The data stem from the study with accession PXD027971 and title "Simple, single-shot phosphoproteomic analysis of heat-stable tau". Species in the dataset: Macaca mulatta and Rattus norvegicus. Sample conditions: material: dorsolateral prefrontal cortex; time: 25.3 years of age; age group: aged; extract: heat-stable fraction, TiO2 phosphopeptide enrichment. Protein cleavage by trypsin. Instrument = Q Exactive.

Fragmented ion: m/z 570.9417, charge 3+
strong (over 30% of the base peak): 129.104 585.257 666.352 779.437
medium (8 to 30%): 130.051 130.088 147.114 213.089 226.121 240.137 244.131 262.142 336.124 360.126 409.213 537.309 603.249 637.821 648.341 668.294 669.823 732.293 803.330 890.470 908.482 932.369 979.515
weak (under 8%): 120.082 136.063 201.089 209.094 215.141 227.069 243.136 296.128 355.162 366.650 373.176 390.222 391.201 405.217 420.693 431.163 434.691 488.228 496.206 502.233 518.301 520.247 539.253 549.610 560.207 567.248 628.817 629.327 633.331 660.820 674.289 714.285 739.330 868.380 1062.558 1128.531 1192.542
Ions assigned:
147.114,y1
262.142,y2
409.213,y3
537.309,y4
666.352,y5
779.437,y6
390.222,y6 2+
908.482,y7
979.515,y8
130.051,b1
373.176,b3
129.104,y1-H2O
130.088,y1-NH3
244.131,y2-H2O
391.201,y3-H2O
648.341,y5-H2O
890.470,y7-H2O
227.069,b2-H2O
355.162,b3-H2O
201.089,internal-AE
215.141,internal-EI-CO
243.136,internal-EI
405.217,internal-EKF
518.301,internal-IEKF
520.247,internal-EKFD
120.082,imm F
Potential peptides:
#1 [+42.0106]-SDKLDMAEIEKFDK	90%
Formula: C74H119N17O27S | Calculated mass: 1709.8182 Da | Precursor error: -8.7 ppm | Cleavages seen: 10 of 13 | From protein: Syntaxin-1B (Stx1b, A0A8I5Y9T5) | Protein positions: 2-15 | Taxon: Rattus norvegicus | Measured neutral mass: 1709.803 Da | Stretches of unproven order: D2-K3, L4-M6